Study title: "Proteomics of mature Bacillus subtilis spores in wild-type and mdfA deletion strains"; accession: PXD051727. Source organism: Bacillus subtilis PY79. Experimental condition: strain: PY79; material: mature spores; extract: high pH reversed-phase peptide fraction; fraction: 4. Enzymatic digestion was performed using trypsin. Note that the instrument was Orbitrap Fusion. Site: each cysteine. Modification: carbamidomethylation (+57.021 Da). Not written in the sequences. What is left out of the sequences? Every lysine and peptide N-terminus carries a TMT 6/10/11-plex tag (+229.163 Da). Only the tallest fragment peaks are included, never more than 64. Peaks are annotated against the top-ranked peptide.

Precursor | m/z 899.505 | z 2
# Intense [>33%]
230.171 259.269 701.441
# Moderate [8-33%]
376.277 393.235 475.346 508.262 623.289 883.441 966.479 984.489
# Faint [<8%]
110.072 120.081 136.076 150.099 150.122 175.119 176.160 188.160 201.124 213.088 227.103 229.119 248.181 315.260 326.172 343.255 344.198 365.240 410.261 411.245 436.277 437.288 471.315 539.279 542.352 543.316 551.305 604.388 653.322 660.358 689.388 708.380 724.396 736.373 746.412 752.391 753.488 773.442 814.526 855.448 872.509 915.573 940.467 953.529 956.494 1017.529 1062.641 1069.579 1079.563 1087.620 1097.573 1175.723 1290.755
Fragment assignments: 376.277 is y1, 475.346 is y2, 604.388 is y3, 701.441 is y4, 814.526 is y5, 915.573 is y6, 1062.641 is y7, 1175.723 is y8, 1290.755 is y9, 393.235 is b1, 508.262 is b2, 623.289 is b3, 736.373 is b4, 883.441 is b5, 984.489 is b6, 1097.573 is b7, 966.479 is b6-18, 1079.563 is b7-18, 365.240 is a1, 708.380 is a4, 855.448 is a5, 956.494 is a6, 1069.579 is a7, 201.124 is internal-DI-28, 227.103 is internal-PE, 229.119 is internal-DI, 326.172 is internal-PEV, 120.081 is imm F, 136.076 is imm Y, 230.171 is whole tag
First choice: YN(+0.98)DIFTIPEVK (0.99)
Theoretical neutral mass: 1796.9966 Da
Source protein: Tryptophan--tRNA ligase (trpS, P21656)
Protein's organism: Bacillus subtilis
Order not shown by the fragments: none